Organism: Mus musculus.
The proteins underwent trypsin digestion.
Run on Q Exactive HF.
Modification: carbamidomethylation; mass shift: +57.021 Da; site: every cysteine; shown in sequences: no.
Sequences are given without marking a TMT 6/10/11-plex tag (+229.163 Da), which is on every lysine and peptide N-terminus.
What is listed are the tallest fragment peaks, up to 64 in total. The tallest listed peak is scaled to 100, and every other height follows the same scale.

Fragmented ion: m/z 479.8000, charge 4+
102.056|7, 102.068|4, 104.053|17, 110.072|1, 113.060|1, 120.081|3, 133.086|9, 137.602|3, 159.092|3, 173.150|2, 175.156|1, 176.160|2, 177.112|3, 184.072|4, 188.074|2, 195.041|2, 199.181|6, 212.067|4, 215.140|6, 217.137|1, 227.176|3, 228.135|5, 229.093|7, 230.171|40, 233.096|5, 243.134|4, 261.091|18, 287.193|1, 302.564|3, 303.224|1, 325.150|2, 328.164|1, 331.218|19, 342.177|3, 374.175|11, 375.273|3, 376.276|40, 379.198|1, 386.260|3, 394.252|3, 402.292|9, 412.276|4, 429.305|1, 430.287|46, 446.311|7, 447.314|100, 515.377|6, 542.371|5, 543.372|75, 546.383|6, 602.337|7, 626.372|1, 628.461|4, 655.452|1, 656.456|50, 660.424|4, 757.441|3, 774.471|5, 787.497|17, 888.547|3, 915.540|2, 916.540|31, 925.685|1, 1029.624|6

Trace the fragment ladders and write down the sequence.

The precursor at m/z 479.8000 with charge 4+ has a neutral mass of 1915.171 Da.

y ions in order from the C-terminus, measured from water plus a proton (19.018):
y1 376.276: +357.258 = K(+229.16)
y2 447.314: +71.038 = A
y3 546.383: +99.069 = V
y4 660.424: +114.041 = N
y5 774.471: +114.047 = N
MH+ minus the last y ion: 1141.71 = residues not identified by this step

Stepping through the b ions from the N-terminus, beginning from a proton (1.007):
b1 331.218: +330.211 = T with the terminal +229.16
b2 430.287: +99.069 = V
b3 543.372: +113.085 = L/I
b4 656.456: +113.084 = L/I
b5 787.497: +131.041 = M
b6 916.540: +129.043 = E
b7 1029.624: +113.084 = L/I

Between the cleavages of b 1029.624 and y 774.471, by the precursor mass: 113.09 = L/I

Matched peptide: TVLIMELINNVAK. Calculated mass: 1915.158 Da. The ladders do not distinguish L from I.

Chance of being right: 0.99
Labelled peaks:
ion	m/z
Imm-E	102.056
Imm-M	104.053
internal LI-CO	199.181
internal EL-CO	215.140
internal LI	227.176
internal IN	228.135
internal NN	229.093
whole tag	230.171
internal ME-CO	233.096
internal EL	243.134
internal ME	261.091
a(1)	303.224
internal NNV	328.164
b(1)	331.218
internal INN	342.177
internal IME	374.175
y(1)	376.276
a(2)	402.292
b(2)-H2O	412.276
y(2)-H2O	429.305
b(2)	430.287
y(2)	447.314
a(3)	515.377
b(3)	543.372
y(3)	546.383
a(4)	628.461
b(4)	656.456
y(4)	660.424
y(5)-NH3	757.441
y(5)	774.471
b(5)	787.497
a(6)	888.547
b(6)	916.540
b(7)	1029.624